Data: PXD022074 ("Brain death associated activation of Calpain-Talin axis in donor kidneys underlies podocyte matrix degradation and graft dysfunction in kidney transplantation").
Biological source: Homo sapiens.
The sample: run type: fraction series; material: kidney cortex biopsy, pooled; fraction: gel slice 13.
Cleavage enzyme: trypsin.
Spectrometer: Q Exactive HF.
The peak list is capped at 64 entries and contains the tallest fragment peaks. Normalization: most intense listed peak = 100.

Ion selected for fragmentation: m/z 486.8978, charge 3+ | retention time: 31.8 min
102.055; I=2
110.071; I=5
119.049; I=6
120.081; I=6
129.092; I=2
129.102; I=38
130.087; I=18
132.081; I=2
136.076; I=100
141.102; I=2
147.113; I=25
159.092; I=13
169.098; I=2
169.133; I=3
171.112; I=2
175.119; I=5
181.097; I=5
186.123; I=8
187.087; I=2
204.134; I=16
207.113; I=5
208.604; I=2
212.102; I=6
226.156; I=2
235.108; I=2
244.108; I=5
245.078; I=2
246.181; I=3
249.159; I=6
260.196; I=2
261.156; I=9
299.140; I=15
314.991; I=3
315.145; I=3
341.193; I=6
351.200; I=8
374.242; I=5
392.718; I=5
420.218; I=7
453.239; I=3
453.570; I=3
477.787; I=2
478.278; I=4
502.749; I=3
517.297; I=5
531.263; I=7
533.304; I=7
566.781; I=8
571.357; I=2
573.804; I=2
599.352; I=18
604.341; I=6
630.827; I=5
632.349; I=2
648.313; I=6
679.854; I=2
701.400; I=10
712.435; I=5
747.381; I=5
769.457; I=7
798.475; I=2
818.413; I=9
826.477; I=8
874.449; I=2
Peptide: YYAGWADKYHGK - 0.99
Mods: none
Calculated mass: 1457.6728 Da
Explained intensity: 61%
Protein match: Aldehyde dehydrogenase, mitochondrial (ALDH2, P05091)
Residues: 148-159
Organism: Homo sapiens
Precursor neutral mass: 1457.672 Da
Labelled peaks: {"110.071": "imm H", "129.102": "y1-H2O", "130.087": "y1-NH3", "136.076": "imm Y", "147.113": "y1", "159.092": "imm W", "186.123": "y2-H2O", "204.134": "y2", "207.113": "internal YA-CO", "235.108": "internal YA", "244.108": "internal GW", "299.140": "a2", "315.145": "internal AGW", "341.193": "y3", "502.749": "y8++", "531.263": "y9++", "566.781": "y10++", "632.349": "y5", "648.313": "y11++", "747.381": "y6", "818.413": "y7"}